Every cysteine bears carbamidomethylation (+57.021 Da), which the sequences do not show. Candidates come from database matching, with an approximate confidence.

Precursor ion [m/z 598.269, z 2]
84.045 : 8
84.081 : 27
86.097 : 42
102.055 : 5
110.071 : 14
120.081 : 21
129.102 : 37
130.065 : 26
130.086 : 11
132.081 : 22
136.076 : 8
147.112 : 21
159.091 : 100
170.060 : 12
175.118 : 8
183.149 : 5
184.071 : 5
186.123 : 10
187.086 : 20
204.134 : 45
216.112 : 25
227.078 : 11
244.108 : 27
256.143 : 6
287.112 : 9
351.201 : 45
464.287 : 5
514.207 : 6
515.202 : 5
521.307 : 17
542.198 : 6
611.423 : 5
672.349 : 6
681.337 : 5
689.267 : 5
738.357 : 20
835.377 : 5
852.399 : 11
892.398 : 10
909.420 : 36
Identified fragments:
147.112 y(1)
204.134 y(2)
351.201 y(3)
464.287 y(4)
521.307 y(5)
681.337 y(6)
738.357 y(7)
852.399 y(8)
909.420 y(9)
287.112 b(2)
515.202 b(5)
129.102 y(1)-H2O
130.086 y(1)-NH3
186.123 y(2)-H2O
835.377 y(8)-NH3
892.398 y(9)-NH3
216.112 int. WG-CO
244.108 int. WG
84.081 K-NH3 immonium
86.097 L/I immonium
120.081 F immonium
159.091 W immonium
Candidates:
- [+43.0058]-GWGNGCGLFGK (85%)
- another sequence or form (15%)
Modified residues: carbamylation on the N-terminus; Calculated mass: 1194.5240 Da; Matched intensity: 75%; Bond coverage: 9 of 10; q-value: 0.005; Neutral mass: 1194.523 Da; Order not shown by the fragments: G1-W2

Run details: The study's record names Aedes aegypti and Dengue virus. Digestion was done with trypsin.